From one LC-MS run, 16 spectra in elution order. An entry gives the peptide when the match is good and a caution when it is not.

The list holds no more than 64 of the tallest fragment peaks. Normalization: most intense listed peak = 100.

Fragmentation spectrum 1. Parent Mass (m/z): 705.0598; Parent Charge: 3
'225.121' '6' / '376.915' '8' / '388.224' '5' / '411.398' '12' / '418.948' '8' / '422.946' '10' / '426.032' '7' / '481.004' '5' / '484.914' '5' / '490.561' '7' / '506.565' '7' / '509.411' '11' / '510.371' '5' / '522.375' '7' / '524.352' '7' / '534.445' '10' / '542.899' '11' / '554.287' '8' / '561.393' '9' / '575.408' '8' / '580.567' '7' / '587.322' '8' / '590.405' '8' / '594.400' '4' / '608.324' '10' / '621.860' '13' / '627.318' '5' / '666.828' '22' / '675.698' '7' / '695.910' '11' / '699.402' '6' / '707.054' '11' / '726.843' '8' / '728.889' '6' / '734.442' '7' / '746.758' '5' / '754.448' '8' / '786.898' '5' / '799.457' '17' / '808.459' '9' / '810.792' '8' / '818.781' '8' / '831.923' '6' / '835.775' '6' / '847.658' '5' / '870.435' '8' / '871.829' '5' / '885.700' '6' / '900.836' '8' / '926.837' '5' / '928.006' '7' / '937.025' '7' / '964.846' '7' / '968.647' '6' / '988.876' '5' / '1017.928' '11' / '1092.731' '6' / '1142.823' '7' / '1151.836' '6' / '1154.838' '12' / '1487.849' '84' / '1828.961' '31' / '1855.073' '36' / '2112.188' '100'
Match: IQQQQPPPGEKKPKPEKR
Confidence: 90%
Modifications: none
Matched intensity: 21%
Source protein: Valine--tRNA ligase (VARS1, P26640)
Residues: 253-270
Taxon: Homo sapiens
Labelled peaks: 225.121: b2-NH3; 695.910: y12²⁺; 728.889: b13²⁺; 754.448: y6; 799.457: y14-H2O²⁺; 808.459: y14²⁺; 928.006: y16-NH3²⁺; 1487.849: y13

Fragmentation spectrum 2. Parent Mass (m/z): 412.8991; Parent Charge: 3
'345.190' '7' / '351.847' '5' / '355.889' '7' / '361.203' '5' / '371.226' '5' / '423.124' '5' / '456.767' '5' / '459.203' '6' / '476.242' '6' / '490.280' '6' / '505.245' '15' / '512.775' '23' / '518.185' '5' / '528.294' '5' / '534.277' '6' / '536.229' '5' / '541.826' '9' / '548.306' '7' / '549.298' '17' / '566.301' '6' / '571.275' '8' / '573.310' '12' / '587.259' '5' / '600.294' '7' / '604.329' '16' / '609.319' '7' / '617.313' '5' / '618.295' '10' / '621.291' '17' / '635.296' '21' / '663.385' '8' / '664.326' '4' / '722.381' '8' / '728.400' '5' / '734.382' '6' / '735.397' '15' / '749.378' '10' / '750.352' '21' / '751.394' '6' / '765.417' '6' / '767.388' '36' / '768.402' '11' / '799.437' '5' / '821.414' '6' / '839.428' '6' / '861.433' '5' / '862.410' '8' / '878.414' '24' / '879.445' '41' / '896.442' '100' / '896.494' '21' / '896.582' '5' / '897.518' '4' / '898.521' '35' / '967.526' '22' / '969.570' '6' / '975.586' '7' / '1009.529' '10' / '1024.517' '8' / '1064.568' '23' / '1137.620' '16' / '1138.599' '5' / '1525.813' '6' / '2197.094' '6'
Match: VLKEYKDVDK
Confidence: 99%
Modifications: none
Matched intensity: 35%
Source protein: Adenylyl cyclase-associated protein 1 (CAP1, Q01518)
Residues: 168-177
Taxon: Homo sapiens
Labelled peaks: 361.203: y3; 459.203: y4-NH3; 476.242: y4; 512.775: y8²⁺; 604.329: y5; 749.378: y6-H2O; 750.352: y6-NH3; 767.388: y6; 878.414: y7-H2O; 896.442: y7; 1024.517: y8; 1137.620: y9

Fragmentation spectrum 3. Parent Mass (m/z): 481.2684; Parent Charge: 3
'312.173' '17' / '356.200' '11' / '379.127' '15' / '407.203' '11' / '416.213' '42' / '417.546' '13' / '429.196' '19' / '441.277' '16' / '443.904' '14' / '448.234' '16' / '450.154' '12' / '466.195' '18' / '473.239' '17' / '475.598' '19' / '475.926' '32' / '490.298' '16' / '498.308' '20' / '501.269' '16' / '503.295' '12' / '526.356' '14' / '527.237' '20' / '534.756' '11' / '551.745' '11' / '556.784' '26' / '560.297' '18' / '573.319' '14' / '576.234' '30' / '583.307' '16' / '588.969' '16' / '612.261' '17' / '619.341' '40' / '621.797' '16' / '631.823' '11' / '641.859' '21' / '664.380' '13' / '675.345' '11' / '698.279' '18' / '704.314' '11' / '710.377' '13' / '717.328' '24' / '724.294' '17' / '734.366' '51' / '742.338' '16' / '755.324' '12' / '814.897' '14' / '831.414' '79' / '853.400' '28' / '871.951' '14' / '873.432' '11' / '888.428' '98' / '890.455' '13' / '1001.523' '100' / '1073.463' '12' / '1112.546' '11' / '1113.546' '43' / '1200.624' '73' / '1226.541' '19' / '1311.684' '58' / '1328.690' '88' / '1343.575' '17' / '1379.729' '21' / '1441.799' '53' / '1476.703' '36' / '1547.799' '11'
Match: LKAQLGPDESKQK
Confidence: 99%
Modifications: none
Matched intensity: 46%
Source protein: Histidine--tRNA ligase, cytoplasmic (HARS1, P12081)
Residues: 41-53
Taxon: Homo sapiens
Labelled peaks: 407.203: y7-H2O²⁺; 416.213: y7²⁺; 441.277: b4; 475.598: precursor-NH3³⁺; 490.298: y4; 501.269: y9²⁺; 556.784: y10-NH3²⁺; 619.341: y5; 717.328: y6-NH3; 734.366: y6; 831.414: y7; 888.428: y8; 1001.523: y9; 1112.546: y10-NH3; 1200.624: y11; 1311.684: y12-NH3; 1441.799: precursor

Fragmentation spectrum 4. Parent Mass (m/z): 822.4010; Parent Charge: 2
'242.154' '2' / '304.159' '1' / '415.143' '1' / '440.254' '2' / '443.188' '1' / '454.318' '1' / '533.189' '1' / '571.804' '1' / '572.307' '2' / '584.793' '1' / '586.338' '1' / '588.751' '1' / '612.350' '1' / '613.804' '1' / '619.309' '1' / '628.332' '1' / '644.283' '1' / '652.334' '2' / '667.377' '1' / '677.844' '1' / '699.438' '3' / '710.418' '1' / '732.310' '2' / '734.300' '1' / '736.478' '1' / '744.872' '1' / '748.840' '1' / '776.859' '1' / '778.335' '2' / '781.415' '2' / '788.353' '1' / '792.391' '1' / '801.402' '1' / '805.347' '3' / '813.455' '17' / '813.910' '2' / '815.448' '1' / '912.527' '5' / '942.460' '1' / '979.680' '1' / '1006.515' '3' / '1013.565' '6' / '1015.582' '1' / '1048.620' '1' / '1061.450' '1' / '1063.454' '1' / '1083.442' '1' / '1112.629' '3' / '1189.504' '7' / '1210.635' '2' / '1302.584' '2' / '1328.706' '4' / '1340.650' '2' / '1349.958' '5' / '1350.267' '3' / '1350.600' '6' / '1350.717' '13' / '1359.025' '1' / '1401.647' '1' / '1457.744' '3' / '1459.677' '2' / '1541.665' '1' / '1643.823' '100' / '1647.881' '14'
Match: GEESEVTVGGLEPGRK
Confidence: 90%
Modifications: none
Matched intensity: 56%
Source protein: Tenascin-X (TNXB, P22105)
Taxon: Homo sapiens
Labelled peaks: 440.254: y4-NH3; 586.338: y5; 612.350: y12-H2O²⁺; 732.310: b7; 813.455: y8; 813.910: precursor-NH3²⁺; 912.527: y9; 1013.565: y10; 1112.629: y11; 1328.706: y13; 1457.744: y14; 1643.823: precursor
Likely co-fragmented peptide: IQVLQQQADDAEER (2+), giving 304.159: y2; 710.418: b6; 1061.450: y9; 1189.504: y10; 1302.584: y11; 1401.647: y12

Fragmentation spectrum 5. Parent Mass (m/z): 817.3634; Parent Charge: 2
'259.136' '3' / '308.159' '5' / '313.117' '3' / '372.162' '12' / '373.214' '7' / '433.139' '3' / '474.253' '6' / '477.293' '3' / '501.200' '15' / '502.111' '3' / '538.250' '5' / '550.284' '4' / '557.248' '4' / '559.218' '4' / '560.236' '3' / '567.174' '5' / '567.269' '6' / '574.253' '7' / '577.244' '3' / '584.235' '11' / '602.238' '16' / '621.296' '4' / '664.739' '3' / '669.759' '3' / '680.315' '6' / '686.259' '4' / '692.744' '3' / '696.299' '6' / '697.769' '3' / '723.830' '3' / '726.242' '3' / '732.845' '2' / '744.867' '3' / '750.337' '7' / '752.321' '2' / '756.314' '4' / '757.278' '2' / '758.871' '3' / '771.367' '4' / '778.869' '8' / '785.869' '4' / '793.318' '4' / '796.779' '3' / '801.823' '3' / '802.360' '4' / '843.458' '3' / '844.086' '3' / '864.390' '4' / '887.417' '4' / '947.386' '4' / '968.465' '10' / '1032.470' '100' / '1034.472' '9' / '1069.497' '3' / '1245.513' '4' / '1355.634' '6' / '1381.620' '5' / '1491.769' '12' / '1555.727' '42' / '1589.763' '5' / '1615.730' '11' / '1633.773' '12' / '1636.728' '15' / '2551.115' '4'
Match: [-17.0265]-QLM[+15.9949]ETPANEM[+15.9949]TPTR
Confidence: 99%
Modifications: cyclisation to pyroglutamate on the N-terminus, oxidation on M3 and oxidation on M10
Matched intensity: 46%
Source protein: Cytosol aminopeptidase (LAP3, P28838)
Residues: 201-214
Taxon: Homo sapiens
Labelled peaks: 259.136: y2-NH3; 308.159: b3-CH4SO; 372.162: b3; 373.214: y3; 501.200: b4; 538.250: b5-CH4SO; 559.218: internal PANEM[+15.9949]; 567.269: y10²⁺; 574.253: a5; 584.235: b5-H2O; 602.238: b5; 621.296: y5; 696.299: y12-H2O²⁺; 750.337: y6; 752.321: b7-H2O; 864.390: y7; 1032.470: y9; 1245.513: y11-NH3

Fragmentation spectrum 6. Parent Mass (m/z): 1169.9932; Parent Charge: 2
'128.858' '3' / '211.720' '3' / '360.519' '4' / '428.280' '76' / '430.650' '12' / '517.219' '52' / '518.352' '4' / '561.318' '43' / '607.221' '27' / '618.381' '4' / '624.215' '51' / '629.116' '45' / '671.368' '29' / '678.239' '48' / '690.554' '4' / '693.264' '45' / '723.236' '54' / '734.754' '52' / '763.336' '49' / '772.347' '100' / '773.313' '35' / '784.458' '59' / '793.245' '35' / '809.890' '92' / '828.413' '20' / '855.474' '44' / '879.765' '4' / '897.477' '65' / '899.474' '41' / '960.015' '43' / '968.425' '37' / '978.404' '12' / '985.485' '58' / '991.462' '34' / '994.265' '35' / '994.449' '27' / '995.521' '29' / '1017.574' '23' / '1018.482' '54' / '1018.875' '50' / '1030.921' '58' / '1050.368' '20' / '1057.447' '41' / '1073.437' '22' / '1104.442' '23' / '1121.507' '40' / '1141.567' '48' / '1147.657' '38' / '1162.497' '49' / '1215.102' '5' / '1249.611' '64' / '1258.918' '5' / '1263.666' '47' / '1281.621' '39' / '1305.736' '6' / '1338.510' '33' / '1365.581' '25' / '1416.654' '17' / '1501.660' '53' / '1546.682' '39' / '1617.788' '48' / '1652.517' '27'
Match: SSDDTTDAQM[+15.9949]DEQDLNEPLAK
Confidence: 90%
Modifications: oxidation on M10
Matched intensity: 13%
Source protein: Sarcolemmal membrane-associated protein (SLMAP, Q14BN4)
Residues: 458-478
Taxon: Homo sapiens
Labelled peaks: 428.280: y4; 607.221: b6; 671.368: y6; 784.458: y7; 899.474: y8; 1050.368: b10-H2O; 1546.682: y13

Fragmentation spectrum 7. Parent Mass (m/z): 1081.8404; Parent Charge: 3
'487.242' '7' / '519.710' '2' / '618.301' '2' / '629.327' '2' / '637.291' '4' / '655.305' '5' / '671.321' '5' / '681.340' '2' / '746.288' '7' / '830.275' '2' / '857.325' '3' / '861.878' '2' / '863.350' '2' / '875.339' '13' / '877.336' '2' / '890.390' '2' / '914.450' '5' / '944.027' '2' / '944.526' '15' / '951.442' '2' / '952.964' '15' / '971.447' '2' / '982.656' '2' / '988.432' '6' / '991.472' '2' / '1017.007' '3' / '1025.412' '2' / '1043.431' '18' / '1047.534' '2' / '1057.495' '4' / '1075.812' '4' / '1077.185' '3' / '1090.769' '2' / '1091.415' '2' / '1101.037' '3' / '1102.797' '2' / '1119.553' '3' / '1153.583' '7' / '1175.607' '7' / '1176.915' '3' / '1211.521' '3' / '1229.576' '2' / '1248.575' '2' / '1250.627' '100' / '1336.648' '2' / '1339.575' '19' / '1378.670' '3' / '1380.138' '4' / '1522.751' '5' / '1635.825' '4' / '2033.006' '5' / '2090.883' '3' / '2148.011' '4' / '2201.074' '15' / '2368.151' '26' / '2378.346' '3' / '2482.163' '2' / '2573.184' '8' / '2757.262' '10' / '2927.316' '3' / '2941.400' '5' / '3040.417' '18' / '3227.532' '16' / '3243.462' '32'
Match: AEEPM[+15.9949]ATEPAPAGAPGDLGSQPPAAKDPSPSVQG
Confidence: 90%
Modifications: oxidation on M5
Matched intensity: 59%
Source protein: Clustered mitochondria protein homolog (CLUH, O75153)
Residues: 1276-1309
Taxon: Homo sapiens
Labelled peaks: 487.242: y5; 681.340: y14-NH3²⁺; 746.288: b7; 857.325: b8-H2O; 875.339: b8; 914.450: y9; 952.964: y20²⁺; 1017.007: y22²⁺; 1025.412: b10-H2O; 1043.431: b10; 1101.037: y24²⁺; 1153.583: y12; 1211.521: b12; 1229.576: b26²⁺; 1250.627: y13; 1339.575: b14; 1378.670: y14; 1522.751: y16; 1635.825: y17; 2033.006: y22; 2201.074: y24; 2573.184: b27; 2757.262: b29; 3040.417: b32

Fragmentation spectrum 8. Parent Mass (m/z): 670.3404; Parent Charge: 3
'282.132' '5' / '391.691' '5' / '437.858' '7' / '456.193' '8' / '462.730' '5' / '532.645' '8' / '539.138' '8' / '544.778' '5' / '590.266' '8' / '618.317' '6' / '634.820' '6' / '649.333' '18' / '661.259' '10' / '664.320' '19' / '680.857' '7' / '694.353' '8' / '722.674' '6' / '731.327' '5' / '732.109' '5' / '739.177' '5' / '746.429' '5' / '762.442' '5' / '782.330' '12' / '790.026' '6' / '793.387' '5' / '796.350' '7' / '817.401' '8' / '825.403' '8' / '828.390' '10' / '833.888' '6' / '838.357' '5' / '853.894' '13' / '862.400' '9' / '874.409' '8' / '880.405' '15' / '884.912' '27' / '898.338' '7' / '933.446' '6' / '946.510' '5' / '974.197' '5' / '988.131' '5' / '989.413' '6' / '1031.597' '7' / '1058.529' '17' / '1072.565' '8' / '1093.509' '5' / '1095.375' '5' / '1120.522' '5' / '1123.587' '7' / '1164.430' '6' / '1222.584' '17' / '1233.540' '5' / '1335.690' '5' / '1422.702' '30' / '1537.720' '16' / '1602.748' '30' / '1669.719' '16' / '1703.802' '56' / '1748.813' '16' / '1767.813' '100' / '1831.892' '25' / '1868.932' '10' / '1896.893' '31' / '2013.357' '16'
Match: LKTEDSLM[+15.9949]PEEEFLRR
Confidence: 90%
Modifications: oxidation on M8
Matched intensity: 24%
Source protein: Splicing factor 3A subunit 1 (SF3A1, Q15459)
Residues: 685-700
Taxon: Homo sapiens
Labelled peaks: 833.888: y13²⁺; 1058.529: y8-NH3; 1222.584: y9; 1422.702: y11; 1537.720: y12; 1767.813: y14

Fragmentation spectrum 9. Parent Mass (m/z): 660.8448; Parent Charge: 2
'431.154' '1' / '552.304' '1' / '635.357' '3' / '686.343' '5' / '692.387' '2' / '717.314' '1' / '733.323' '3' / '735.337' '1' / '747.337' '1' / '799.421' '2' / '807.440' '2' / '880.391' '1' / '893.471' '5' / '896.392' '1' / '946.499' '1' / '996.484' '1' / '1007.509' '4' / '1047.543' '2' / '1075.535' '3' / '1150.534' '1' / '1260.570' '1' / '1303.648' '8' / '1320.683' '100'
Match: RLTAEDLFEAR
Confidence: 90%
Modifications: none
Matched intensity: 76%
Source protein: Plectin (PLEC, Q15149)
Residues: 3783-3793
Taxon: Homo sapiens
Labelled peaks: 635.357: y5; 686.343: b6; 799.421: b7; 946.499: b8; 1047.543: a9; 1075.535: b9; 1320.683: precursor

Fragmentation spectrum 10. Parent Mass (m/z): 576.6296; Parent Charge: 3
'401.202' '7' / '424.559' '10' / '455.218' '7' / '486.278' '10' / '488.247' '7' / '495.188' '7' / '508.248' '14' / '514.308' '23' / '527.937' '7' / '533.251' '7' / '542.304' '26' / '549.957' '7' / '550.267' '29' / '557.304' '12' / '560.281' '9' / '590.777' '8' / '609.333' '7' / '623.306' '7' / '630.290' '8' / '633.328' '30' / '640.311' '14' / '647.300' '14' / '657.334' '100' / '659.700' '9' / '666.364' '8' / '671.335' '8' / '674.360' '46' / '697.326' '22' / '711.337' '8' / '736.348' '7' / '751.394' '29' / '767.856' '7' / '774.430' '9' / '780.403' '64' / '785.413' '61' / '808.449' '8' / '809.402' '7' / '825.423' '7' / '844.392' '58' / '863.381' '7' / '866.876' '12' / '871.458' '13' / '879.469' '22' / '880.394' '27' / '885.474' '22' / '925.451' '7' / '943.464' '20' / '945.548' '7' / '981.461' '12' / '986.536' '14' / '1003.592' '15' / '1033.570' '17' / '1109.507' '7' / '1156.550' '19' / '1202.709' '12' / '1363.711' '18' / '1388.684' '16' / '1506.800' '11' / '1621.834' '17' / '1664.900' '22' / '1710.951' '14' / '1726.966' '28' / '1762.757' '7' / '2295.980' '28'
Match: TRANVDKVFFDLM[+15.9949]R
Confidence: 90%
Modifications: oxidation on M13
Matched intensity: 42%
Labelled peaks: 514.308: a5; 542.304: b5; 550.267: y4; 633.328: y5-CH4SO; 640.311: b6-NH3; 657.334: b6; 697.326: y5; 780.403: y6-CH4SO; 785.413: b7; 844.392: y6; 879.469: y7-CH4SO; 925.451: y7-H2O; 943.464: y7

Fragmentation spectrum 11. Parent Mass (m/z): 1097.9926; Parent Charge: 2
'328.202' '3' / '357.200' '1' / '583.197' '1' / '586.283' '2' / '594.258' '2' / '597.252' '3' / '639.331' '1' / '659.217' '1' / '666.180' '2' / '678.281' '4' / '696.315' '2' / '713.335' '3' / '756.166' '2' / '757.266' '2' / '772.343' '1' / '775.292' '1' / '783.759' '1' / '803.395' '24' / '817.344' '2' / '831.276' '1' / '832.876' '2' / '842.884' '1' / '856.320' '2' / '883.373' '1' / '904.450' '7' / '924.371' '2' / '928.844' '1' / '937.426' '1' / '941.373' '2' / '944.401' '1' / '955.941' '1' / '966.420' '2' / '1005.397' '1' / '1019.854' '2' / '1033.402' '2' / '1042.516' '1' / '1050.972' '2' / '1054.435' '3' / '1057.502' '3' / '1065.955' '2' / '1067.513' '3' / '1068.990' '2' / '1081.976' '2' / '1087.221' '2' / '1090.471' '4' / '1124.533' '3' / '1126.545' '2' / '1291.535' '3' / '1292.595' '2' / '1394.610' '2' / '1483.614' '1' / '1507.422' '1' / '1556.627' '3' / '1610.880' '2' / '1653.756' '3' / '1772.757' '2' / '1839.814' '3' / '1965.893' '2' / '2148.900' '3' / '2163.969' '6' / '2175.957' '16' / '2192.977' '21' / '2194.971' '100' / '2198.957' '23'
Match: GANLEEVNDEGYTPLM[+15.9949]EAAR
Confidence: 90%
Modifications: oxidation on M16
Matched intensity: 48%
Source protein: Ankyrin repeat and KH domain-containing protein 1 (ANKHD1, Q8IWZ3)
Residues: 461-480
Taxon: Homo sapiens
Labelled peaks: 597.252: b6-NH3; 696.315: b7-NH3; 713.335: b7; 803.395: y7; 904.450: y8; 1054.435: b10-NH3; 1067.513: y9; 1124.533: y10; 1291.535: b12; 2194.971: precursor

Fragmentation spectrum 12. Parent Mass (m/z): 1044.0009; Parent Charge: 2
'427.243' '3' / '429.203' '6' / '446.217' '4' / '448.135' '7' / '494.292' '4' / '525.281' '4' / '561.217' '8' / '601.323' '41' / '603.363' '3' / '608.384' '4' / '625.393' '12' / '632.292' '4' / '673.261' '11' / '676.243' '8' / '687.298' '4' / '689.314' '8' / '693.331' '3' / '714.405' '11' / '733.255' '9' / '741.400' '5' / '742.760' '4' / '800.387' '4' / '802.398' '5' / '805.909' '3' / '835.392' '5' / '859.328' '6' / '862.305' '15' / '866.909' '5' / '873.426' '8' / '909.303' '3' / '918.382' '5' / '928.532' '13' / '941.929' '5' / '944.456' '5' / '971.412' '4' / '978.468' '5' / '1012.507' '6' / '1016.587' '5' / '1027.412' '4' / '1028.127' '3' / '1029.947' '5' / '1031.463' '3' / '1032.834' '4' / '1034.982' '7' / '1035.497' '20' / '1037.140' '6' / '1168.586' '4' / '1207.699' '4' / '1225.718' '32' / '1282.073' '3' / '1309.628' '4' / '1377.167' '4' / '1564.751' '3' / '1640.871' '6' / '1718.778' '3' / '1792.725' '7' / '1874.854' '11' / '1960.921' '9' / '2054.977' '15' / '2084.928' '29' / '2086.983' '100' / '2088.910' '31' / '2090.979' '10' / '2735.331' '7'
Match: [+42.0106]-M[+15.9949]EELDGEPTVTLIPGVNSK
Confidence: 90%
Modifications: acetylation on the N-terminus and oxidation on M1
Matched intensity: 28%
Source protein: Nuclear pore complex protein Nup85 (NUP85, Q9BW27)
Residues: 1-19
Taxon: Homo sapiens
Labelled peaks: 448.135: b3; 561.217: b4; 601.323: y6; 676.243: b5; 714.405: y7; 733.255: b6; 862.305: b7; 928.532: y9; 1035.497: precursor-NH3²⁺; 1207.699: y12-H2O; 1225.718: y12

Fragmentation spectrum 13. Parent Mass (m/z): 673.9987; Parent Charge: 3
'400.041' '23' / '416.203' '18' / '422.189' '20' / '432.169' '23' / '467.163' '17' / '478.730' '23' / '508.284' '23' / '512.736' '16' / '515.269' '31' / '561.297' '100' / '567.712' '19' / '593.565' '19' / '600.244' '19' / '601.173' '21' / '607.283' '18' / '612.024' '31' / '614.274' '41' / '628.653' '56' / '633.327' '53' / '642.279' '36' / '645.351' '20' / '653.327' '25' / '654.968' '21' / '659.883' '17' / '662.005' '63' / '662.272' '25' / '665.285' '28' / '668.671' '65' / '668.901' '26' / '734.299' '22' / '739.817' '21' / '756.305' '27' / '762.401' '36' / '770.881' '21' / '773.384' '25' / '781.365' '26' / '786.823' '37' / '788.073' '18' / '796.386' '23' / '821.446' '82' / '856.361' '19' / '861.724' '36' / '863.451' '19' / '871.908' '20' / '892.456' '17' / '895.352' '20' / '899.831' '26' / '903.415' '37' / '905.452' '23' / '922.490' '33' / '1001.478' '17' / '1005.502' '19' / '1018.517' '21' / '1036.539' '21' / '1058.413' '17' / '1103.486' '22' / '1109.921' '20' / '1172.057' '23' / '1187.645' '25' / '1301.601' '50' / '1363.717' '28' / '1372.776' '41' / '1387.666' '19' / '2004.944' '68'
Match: GHPDLIM[+15.9949]GFNTFLPPGYK
Confidence: 90%
Modifications: oxidation on M7
Matched intensity: 22%
Source protein: Paired amphipathic helix protein Sin3a (SIN3A, Q96ST3)
Residues: 174-191
Taxon: Homo sapiens
Labelled peaks: 561.297: y5; 633.327: b6; 665.285: b12-NH3²⁺; 773.384: b8-CH4SO; 821.446: y7; 905.452: y8-NH3; 922.490: y8; 1018.517: y9-H2O; 1036.539: y9; 1387.666: y12

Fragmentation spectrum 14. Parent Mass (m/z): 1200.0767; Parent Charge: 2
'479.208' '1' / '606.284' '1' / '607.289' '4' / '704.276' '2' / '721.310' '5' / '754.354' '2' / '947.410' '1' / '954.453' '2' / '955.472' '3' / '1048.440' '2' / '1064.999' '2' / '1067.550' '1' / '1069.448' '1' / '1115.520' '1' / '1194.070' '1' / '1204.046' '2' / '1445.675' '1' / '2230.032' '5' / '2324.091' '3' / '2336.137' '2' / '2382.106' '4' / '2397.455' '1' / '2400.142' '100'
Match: AVTGYNDPETGNIISLFQAM[+15.9949]NK
Confidence: 90%
Modifications: oxidation on M20
Matched intensity: 14%
Source protein: Desmoplakin (DSP, P15924)
Residues: 2335-2356
Taxon: Homo sapiens
Labelled peaks: 606.284: b6; 607.289: y5; 704.276: b7-NH3; 721.310: b7; 754.354: y6; 947.410: b9; 954.453: y8; 1048.440: b10; 1067.550: y9; 1445.675: b14

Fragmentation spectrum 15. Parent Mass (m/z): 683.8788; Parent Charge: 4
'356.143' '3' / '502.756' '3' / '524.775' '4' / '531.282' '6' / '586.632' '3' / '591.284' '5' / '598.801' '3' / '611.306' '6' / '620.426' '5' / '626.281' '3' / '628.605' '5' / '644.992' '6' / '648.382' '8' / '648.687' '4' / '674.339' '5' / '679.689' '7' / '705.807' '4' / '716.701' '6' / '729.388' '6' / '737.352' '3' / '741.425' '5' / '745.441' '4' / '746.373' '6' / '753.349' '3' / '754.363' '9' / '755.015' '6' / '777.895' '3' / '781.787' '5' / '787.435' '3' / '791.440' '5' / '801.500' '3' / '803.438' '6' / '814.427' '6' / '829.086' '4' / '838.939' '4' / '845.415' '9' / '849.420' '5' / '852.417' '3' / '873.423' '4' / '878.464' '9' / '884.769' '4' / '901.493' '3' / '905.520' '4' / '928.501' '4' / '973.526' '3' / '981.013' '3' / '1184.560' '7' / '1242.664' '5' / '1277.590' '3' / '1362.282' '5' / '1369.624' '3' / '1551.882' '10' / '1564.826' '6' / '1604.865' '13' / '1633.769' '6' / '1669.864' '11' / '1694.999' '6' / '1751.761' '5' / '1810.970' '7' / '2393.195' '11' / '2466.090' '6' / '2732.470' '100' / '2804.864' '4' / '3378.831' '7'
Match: RPPSPIKFDLNEPLHLSFLQNAAK
Confidence: 60%
Labelled peaks: 531.282: y5; 648.382: b6; 791.440: y7; 838.939: y15-H2O²⁺; 878.464: y8; 905.520: b8-H2O; 973.526: y9-H2O; 1564.826: y14-NH3; 1604.865: b14; 2732.470: precursor

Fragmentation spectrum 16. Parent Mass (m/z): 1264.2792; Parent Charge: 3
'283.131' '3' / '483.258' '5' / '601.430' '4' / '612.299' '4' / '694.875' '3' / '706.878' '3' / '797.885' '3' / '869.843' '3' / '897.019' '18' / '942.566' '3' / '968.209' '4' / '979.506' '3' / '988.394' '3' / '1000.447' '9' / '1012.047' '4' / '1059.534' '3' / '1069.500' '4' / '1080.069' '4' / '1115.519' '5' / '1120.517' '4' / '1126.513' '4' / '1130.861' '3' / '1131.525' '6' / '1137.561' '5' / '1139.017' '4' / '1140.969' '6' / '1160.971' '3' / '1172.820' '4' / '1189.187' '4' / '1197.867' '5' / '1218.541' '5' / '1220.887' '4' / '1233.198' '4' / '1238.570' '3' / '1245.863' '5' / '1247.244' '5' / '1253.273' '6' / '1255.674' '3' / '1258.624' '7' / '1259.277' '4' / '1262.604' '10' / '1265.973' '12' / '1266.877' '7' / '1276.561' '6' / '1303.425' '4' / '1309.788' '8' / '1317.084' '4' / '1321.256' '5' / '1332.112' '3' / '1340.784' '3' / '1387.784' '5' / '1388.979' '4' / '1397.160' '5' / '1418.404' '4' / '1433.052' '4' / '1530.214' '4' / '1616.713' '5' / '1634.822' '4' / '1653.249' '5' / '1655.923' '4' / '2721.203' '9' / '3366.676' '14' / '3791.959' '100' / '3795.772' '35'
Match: APISNPGM[+15.9949]SEAGNFGGNSFM[+15.9949]PANGLTVAQNQVLNLIK
Confidence: 60%
Labelled peaks: 483.258: b5; 897.019: y17²⁺; 1000.447: b10; 1258.624: precursor-NH3³⁺; 1340.784: y12

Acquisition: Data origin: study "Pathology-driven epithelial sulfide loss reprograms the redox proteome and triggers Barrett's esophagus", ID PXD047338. Taxonomy: Homo sapiens. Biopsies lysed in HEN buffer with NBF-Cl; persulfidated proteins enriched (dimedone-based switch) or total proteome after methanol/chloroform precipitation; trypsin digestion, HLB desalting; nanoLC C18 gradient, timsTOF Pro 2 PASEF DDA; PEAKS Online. Sample details: material: esophageal biopsy. Digestion of the proteins employed trypsin. Data acquired on timsTOF Pro 2.